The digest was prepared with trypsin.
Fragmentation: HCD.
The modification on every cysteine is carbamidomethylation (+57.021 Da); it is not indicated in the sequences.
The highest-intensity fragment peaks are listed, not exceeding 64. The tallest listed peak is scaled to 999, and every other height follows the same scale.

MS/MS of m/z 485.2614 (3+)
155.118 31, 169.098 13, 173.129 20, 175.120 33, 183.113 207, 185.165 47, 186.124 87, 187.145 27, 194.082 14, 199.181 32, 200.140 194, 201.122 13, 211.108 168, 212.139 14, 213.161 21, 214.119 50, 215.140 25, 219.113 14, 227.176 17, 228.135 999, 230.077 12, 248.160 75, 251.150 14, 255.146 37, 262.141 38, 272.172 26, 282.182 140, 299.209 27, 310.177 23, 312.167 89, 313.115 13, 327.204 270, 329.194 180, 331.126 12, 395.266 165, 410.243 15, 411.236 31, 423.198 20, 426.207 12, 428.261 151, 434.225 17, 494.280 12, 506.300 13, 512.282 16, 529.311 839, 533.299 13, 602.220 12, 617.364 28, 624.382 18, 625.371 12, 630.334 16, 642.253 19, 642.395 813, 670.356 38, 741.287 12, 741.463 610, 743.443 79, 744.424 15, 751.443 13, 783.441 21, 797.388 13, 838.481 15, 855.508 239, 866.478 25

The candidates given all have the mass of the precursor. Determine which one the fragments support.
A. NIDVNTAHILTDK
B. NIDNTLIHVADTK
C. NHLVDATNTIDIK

It's B: NIDNTLIHVADTK.

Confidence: very strong
Peak identities:
b2 228.14
a2 200.14
b2-NH3 211.11
y2 248.16
y6 670.36
y7 783.44
internal HVAD 423.20
y4 434.23
y5 533.30
internal DNT-H2O 313.12
internal DNT 331.13
Likely co-fragmented peptide: LNVITVGPR, charge 2, m/z 484.80; its peaks: y1 175.12, y2 272.17, b3 327.20, y3 329.19, y4 428.26, y5 529.31, y6 642.40, y7 741.46, y8 855.51